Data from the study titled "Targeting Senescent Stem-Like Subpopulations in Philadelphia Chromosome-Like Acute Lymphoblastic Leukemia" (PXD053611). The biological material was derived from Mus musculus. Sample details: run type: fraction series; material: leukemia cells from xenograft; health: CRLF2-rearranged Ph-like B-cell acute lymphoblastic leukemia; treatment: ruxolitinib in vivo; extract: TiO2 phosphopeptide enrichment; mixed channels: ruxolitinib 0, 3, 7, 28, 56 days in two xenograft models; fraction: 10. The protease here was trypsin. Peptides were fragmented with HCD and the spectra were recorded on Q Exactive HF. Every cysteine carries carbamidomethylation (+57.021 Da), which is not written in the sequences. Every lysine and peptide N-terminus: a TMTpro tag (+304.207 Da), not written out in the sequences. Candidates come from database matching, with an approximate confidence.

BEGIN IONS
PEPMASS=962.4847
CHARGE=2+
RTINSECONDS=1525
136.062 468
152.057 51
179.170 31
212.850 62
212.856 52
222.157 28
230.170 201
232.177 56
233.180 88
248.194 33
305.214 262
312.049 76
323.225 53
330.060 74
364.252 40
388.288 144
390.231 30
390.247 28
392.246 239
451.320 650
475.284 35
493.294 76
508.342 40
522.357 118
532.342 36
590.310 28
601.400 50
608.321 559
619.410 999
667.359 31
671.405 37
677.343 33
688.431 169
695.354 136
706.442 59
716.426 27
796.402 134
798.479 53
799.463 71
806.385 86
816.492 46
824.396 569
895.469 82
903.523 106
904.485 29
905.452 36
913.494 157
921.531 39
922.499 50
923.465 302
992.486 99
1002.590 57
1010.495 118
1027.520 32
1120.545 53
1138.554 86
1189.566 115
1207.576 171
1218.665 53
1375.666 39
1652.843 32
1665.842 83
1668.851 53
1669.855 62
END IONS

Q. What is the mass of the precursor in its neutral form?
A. It comes to 1922.955 Da, via (m/z − 1.00728) × 2.

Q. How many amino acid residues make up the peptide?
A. 12 amino acid residues.

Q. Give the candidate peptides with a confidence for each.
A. STDSEVSQS[Phospho]PAK, near certain, 99%

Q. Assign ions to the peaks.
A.
451.320	y1+
522.357	y2+
619.410	y3+
392.246	b1+
493.294	b2+
608.321	b3+
695.354	b4+
824.396	b5+
923.465	b6+
1010.495	b7+
1138.554	b8+
601.400	y3-H2O+
688.431	y4-H3PO4+
816.492	y5-H3PO4+
903.523	y6-H3PO4+
1002.590	y7-H3PO4+
1218.665	y9-H3PO4+
475.284	b2-H2O+
590.310	b3-H2O+
677.343	b4-H2O+
806.385	b5-H2O+
905.452	b6-H2O+
992.486	b7-H2O+
1120.545	b8-H2O+
1207.576	b9-H3PO4+
1375.666	b11-H3PO4+
364.252	a1+
667.359	a4+
796.402	a5+
895.469	a6+
913.494	parent-H3PO4++
305.214	whole tag

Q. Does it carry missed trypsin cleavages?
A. None.

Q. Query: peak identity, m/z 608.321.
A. m/z 608.321: b3+, the first 3 residues (STD), charge 1+.

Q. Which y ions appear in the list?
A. y1, y2 and y3.

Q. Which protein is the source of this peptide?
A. CCR4-NOT transcription complex subunit 3 (Cnot3, Q8K0V4), residues 291 to 302.